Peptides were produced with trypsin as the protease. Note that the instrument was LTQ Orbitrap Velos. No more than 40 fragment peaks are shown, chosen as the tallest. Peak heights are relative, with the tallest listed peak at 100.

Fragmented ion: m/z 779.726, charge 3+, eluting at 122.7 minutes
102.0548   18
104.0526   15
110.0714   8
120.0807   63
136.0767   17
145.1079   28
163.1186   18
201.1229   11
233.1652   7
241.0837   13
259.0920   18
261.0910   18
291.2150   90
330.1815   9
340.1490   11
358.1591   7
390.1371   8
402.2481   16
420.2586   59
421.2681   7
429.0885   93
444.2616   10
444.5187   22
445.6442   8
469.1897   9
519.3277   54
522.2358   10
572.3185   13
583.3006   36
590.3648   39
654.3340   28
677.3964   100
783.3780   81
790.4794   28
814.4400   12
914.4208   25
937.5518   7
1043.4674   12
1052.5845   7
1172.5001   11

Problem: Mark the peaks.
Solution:
y1 291.2150
y2 420.2586
y3 519.3277
y4 590.3648
y5 677.3964
y6 790.4794
y7 937.5518
y8 1052.5845
b3 583.3006
b4 654.3340
b5 783.3780
b6 914.4208
b7 1043.4674
b8 1172.5001
y2-H2O 402.2481
int. IS 201.1229
int. EE-H2O 241.0837
int. EE 259.0920
int. EM 261.0910
int. ELD-H2O 340.1490
int. ELD 358.1591
immonium E 102.0548
immonium M 104.0526
immonium F 120.0807
immonium Y 136.0767
tag ion 145.1079

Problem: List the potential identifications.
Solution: (+144.10)-FYQAEMEELDFISAVEK(+144.10), 0.99

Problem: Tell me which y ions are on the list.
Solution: y1, y2, y3, y4, y5, y6, y7 and y8.

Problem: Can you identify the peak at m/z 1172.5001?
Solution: At m/z 1172.5001: b8, corresponding to the first 8 residues (FYQAEMEE), charge 1+.

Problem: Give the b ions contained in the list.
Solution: b3, b4, b5, b6, b7 and b8.